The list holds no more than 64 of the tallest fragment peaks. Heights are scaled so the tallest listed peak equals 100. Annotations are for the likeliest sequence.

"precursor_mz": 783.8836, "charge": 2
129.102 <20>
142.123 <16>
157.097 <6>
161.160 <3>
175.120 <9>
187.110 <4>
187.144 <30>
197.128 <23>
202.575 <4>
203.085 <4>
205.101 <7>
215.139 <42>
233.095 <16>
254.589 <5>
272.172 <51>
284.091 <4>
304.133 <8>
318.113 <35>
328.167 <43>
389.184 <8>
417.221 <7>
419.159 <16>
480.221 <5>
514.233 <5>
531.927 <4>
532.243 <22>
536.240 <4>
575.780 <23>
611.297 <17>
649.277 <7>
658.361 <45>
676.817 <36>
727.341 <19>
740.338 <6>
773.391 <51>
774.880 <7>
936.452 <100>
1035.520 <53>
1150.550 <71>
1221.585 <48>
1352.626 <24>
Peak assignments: y1 (175.12), a2 (187.14), b2-18 (197.13), internal-MA (203.09), internal-TM-28 (205.10), b2 (215.14), internal-TM (233.10), y2 (272.17), internal-TMA (304.13), internal-MAD (318.11), b3-18 (328.17), b4 (417.22), internal-TMAD (419.16), b5-18 (514.23), b5 (532.24), y10^2+ (575.78), y11^2+ (611.30), y6 (658.36), y12^2+ (676.82), y13^2+ (727.34), y7 (773.39), p-18^2+ (774.88), y8 (936.45), y9 (1035.52), y10 (1150.55), y11 (1221.59), y12 (1352.63)
Likeliest peptide: LTMADVYDSNGKPR (0.99)
Formula: C66H107N19O23S; Mass error: +1.2 ppm; Explained intensity: 89%; Bonds covered: 10 of 13; Measured neutral mass: 1565.753 Da

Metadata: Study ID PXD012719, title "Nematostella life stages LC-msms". The biological source of the sample is Nematostella vectensis. Digestion: trypsin. How were the spectra acquired? On Q Exactive, using HCD.